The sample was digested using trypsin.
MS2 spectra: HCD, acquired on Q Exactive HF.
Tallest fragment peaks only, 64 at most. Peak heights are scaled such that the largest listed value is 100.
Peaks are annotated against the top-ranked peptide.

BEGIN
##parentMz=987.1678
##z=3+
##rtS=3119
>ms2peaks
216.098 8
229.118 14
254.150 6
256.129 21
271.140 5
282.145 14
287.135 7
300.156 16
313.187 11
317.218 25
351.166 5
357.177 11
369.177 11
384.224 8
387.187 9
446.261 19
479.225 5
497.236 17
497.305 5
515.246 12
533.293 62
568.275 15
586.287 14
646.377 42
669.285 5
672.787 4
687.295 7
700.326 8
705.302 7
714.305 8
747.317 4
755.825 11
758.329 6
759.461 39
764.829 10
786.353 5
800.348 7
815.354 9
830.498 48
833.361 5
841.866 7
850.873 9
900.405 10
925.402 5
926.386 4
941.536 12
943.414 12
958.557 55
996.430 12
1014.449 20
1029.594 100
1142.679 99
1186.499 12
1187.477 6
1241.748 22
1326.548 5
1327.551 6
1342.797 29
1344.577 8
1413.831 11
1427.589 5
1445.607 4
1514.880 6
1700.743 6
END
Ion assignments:
y10: 1029.594
y11: 1142.679
y5: 533.293
y9: 958.557
y8: 830.498
y6: 646.377
y7: 759.461
y13: 1342.797
y3: 317.218
y12: 1241.748
b10: 1014.449
y4: 446.261
b5-H2O: 497.236
b3: 300.156
b6-H2O: 568.275
b3-H2O: 282.145
b6: 586.287
b2: 229.118
b10-H2O: 996.430
b12: 1186.499
y9-NH3: 941.536
b9: 943.414
b5: 515.246
b4-H2O: 369.177
y14: 1413.831
internal LAQ: 313.187
b8: 815.354
b4: 387.187
internal SQ: 216.098
b14: 1344.577
internal LAQA: 384.224
b7: 700.326
internal ASQ: 287.135
b18-H2O: 1700.743
b14-NH3: 1327.551
y15: 1514.880
internal AQA: 271.140
b14-H2O: 1326.548
b9-H2O: 925.402
b9-NH3: 926.386
b15: 1445.607
Candidate peptides:
1. EVASQANDQAGDGTTTATVLAQAIISEGLK [0.99]
Mods: none | Formula: C123H207N35O49 | Calculated monoisotopic mass: 2958.4782 Da | Matched intensity: 83% | Cleavages seen: 24 of 29